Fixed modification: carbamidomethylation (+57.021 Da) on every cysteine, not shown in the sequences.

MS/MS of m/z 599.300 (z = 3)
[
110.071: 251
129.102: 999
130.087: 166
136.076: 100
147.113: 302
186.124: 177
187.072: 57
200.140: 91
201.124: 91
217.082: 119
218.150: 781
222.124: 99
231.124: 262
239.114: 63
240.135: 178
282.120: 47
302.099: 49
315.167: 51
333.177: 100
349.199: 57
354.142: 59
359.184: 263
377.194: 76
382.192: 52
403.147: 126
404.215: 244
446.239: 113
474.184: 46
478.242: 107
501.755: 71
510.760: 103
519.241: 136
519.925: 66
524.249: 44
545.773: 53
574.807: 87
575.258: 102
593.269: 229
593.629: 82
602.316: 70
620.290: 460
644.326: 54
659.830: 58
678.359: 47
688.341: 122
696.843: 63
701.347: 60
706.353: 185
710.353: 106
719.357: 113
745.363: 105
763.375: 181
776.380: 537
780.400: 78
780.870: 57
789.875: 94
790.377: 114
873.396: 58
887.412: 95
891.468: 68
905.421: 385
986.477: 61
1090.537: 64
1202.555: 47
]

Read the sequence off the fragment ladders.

Precursor record: m/z 599.300 | charge 3+ | neutral mass 1794.878 Da.

Take water plus a proton (19.018) as the start and read the y series from the C-terminus:
y1 147.113: +128.095 = K
y2 218.150: +71.037 = A
y3 333.177: +115.027 = D
y4 404.215: +71.038 = A
y5 519.241: +115.026 = D
y6 620.290: +101.049 = T
y7 719.357: +99.067 = V
y8 776.380: +57.023 = G
y9 905.421: +129.041 = E
y11 1090.537: +185.116 = possibly G + K
From the last y ion up to MH+: 705.35 = an open gap

For the b series, read from the N-terminus and start from a proton (1.007):
b(n) 240.135: +239.128 = an open gap
b(n) 377.194: +137.059 = H
b(n) 478.242: +101.048 = T
b(n) 593.269: +115.027 = D
b(n) 706.353: +113.084 = L/I
b(n) 763.375: +57.022 = G
b(n) 891.468: +128.093 = K

Result: <239.128>HTDLGKEGVTDADAK, incomplete where a mass is shown. Mass does not tell L from I, so L stands for either.

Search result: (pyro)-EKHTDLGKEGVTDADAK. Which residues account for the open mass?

239.128 = (pyro)-EK (calculated 239.127)
Its calculated mass is 1794.875 Da, and the precursor gives 1794.878.

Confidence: 99%
Peak identities: 110.071 (H immonium); 129.102 (y1-H2O); 130.087 (y1-NH3); 147.113 (y1); 186.124 (internal-GK); 187.072 (internal-EG); 200.140 (y2-H2O); 201.124 (y2-NH3); 217.082 (internal-TD); 218.150 (y2); 222.124 (b2-H2O); 239.114 (internal-HT); 240.135 (b2); 302.099 (internal-DAD); 315.167 (y3-H2O); 333.177 (y3); 349.199 (a3); 354.142 (internal-HTD); 359.184 (b3-H2O); 377.194 (b3); 382.192 (b7²⁺); 403.147 (internal-TDAD); 404.215 (y4); 446.239 (b8²⁺); 478.242 (b4); 501.755 (b9-H2O²⁺); 510.760 (b9²⁺); 519.241 (y5); 545.773 (y11²⁺); 575.258 (b5-H2O); 593.269 (b5); 593.629 (precursor-NH3³⁺); 602.316 (y12²⁺); 620.290 (y6); 659.830 (y13²⁺); 678.359 (a6); 688.341 (b6-H2O); 696.843 (b13²⁺); 701.347 (y7-H2O); 706.353 (b6); 710.353 (y14²⁺); 719.357 (y7); 745.363 (b7-H2O); 763.375 (b7); 776.380 (y8); 780.870 (b15-H2O²⁺); 789.875 (b15²⁺); 790.377 (b15²⁺ M+1); 887.412 (y9-H2O); 891.468 (b8); 905.421 (y9); 1090.537 (y11)